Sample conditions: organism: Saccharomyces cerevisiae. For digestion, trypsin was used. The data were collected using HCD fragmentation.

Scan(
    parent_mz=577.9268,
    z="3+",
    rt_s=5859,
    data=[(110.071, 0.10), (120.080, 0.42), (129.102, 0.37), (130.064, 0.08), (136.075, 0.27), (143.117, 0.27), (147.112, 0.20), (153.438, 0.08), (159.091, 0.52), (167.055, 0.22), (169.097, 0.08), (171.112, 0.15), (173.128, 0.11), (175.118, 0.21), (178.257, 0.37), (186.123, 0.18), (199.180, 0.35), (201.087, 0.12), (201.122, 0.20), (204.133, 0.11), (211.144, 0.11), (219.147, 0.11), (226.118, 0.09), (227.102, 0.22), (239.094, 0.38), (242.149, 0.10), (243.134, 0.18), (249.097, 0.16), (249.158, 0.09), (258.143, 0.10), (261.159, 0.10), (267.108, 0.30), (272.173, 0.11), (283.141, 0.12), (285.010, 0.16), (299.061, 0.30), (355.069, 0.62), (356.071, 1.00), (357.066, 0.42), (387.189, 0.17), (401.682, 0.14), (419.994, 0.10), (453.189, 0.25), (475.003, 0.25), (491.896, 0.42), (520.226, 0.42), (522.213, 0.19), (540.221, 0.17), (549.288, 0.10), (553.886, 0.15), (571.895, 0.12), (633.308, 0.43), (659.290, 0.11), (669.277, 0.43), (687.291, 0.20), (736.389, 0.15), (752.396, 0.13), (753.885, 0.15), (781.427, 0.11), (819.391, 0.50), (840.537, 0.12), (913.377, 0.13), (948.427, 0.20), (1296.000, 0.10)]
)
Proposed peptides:
1) EHWSFPEWIDEEK (99%)
Modifications: none
Chemical formula: C81H106N18O25
Error: +0.5 ppm
Intensity explained: 40%
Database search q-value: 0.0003
Precursor neutral mass: 1730.759 Da
Order not fixed by the main ion series: E1-H2, D10-E12
Explained peaks:
- Imm-H, 110.071
- Imm-F, 120.080
- y1-18, 129.102
- y1, 147.112
- Imm-W, 159.091
- b3^2, 227.102
- b2-18, 249.097
- y2-18, 258.143
- b2, 267.108
- y3-18, 387.189
- y6-17^2, 401.682
- b3, 453.189
- y4, 520.226
- b4-18, 522.213
- b4, 540.221
- y5, 633.308
- a5, 659.290
- b5-18, 669.277
- b5, 687.291
- y6, 819.391
- b7, 913.377
- y7, 948.427